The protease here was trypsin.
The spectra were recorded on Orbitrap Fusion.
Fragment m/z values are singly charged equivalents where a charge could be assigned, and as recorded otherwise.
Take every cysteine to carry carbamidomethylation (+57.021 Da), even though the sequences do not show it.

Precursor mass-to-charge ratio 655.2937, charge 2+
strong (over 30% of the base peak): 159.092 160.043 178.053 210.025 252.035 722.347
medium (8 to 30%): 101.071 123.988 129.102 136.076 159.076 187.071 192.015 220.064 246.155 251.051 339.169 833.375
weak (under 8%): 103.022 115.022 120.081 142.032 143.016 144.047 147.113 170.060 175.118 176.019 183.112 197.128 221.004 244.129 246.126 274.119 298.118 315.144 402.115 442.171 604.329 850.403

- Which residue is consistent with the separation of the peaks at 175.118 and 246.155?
  Here the gap is 71.037, a match for alanine (A) with its residue mass of 71.037.

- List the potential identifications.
  * DASWQPTYDAR (99%)

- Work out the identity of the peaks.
  imm Q 101.071, imm Y 136.076, a2 159.076, imm W 159.092, y1 175.118, b2 187.071, y2 246.155, b4-H2O 442.171, y6 722.347, y7-NH3 833.375, y7 850.403

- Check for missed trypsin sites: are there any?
  None.

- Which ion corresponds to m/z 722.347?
  What appears at m/z 722.347 is y6, namely the last 6 residues (PTYDAR), charge 1+.

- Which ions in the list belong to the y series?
  y1, y2, y6 and y7.

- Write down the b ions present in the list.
  b2.